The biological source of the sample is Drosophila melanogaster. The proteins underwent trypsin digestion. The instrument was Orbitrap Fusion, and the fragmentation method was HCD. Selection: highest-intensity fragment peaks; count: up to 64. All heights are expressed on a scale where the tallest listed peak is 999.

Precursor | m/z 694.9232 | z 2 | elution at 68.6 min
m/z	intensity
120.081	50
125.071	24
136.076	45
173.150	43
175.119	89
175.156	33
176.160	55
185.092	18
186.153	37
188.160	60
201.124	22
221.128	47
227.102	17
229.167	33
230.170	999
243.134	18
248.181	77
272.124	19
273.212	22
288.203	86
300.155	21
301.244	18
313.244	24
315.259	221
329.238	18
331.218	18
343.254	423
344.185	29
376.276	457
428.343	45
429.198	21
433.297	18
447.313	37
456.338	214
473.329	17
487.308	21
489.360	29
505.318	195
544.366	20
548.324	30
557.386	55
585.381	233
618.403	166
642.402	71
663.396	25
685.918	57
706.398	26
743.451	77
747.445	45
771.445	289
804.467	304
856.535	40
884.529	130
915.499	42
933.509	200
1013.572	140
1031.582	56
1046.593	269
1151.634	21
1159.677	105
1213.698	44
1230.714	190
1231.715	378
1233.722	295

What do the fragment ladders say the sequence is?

Charge 2+ and m/z 694.9232 put the neutral mass of the precursor at 1387.832 Da.

y-ion series, C-terminus onward, starting at 19.018 (water plus a proton):
y1 376.276: +357.258 = K(+229.16)
y2 505.318: +129.042 = E
y3 618.403: +113.085 = L/I
y4 747.445: +129.042 = E
y5 804.467: +57.022 = G
y6 933.509: +129.042 = E
y7 1046.593: +113.084 = L/I
What remains between the final y ion and the whole peptide (MH+)? 342.25 = L/I with the terminal +229.16

b ladder from the N-terminus, baseline proton = 1.007:
b1 343.254: +342.247 = L/I with the terminal +229.16
b2 456.338: +113.084 = L/I
b3 585.381: +129.043 = E
b4 642.402: +57.021 = G
b5 771.445: +129.043 = E
b6 884.529: +113.084 = L/I
b7 1013.572: +129.043 = E
The whole peptide (MH+ - H2O) lies 357.26 above the last b ion, matching K(+229.16)

Peptide matched to the spectrum: (+229.16)-LLEGEIEK(+229.16), computed mass 1387.833 Da. The masses do not tell L from I, so that choice is not read from the ladders.

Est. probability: 99%
Fragment assignments: [(376.276, "y1"), (505.318, "y2"), (618.403, "y3"), (747.445, "y4"), (804.467, "y5"), (933.509, "y6"), (1046.593, "y7"), (343.254, "b1"), (456.338, "b2"), (585.381, "b3"), (642.402, "b4"), (771.445, "b5"), (884.529, "b6"), (1013.572, "b7"), (487.308, "y2-H2O"), (915.499, "y6-H2O"), (315.259, "a1"), (428.343, "a2"), (557.386, "a3"), (743.451, "a5"), (856.535, "a6"), (685.918, "precursor-H2O 2+"), (243.134, "int LE"), (300.155, "int LEG"), (429.198, "int LEGE"), (230.170, "cleaved tag")]